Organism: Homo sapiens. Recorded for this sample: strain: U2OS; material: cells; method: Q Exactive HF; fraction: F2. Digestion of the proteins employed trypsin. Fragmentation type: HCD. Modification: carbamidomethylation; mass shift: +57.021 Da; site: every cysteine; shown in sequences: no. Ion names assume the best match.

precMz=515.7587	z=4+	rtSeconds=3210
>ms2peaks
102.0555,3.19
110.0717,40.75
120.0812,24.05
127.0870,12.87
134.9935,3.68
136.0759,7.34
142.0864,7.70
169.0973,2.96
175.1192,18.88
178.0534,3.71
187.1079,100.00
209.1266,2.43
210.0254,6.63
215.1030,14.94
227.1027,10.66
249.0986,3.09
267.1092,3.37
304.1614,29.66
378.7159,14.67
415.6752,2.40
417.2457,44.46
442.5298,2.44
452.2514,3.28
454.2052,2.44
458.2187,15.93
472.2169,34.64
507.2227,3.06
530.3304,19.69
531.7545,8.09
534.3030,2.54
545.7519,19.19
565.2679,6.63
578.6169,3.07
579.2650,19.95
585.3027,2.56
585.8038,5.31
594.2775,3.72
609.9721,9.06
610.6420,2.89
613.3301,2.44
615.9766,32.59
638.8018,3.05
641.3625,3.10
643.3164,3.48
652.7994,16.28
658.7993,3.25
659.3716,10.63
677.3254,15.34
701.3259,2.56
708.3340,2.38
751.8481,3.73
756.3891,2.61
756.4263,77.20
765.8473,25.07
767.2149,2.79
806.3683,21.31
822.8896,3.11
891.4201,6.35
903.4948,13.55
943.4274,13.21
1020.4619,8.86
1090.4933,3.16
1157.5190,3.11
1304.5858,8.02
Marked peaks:
y(1) 175.1192
y(2) 304.1614
y(3) 417.2457
y(3)++ 209.1266
y(4) 530.3304
y(5) 659.3716
y(6) 756.4263
y(6)++ 378.7159
y(7) 903.4948
y(7)++ 452.2514
y(9)++ 585.3027
y(14)+++ 615.9766
b(2) 215.1030
b(5) 613.3301
b(7) 891.4201
b(8) 1020.4619
b(9) 1157.5190
b(9)++ 579.2650
b(10) 1304.5858
b(10)++ 652.7994
b(11)++ 701.3259
b(12)++ 765.8473
y(5)-H2O 641.3625
a(2) 187.1079
PE internal 227.1027
EH-H2O internal 249.0986
EH internal 267.1092
Imm-E 102.0555
Imm-H 110.0717
Imm-F 120.0812
Imm-Y 136.0759
Proposed peptides:
* DVIREYDEHFPEIIER, probability 99%
Molecular formula: C92H138N24O30 | Theoretical neutral mass: 2059.0011 Da | Bond coverage: 11 of 15 | Protein's organism: Homo sapiens | Residues the ladder does not order: D1-V2, I3-E5, Y6-D7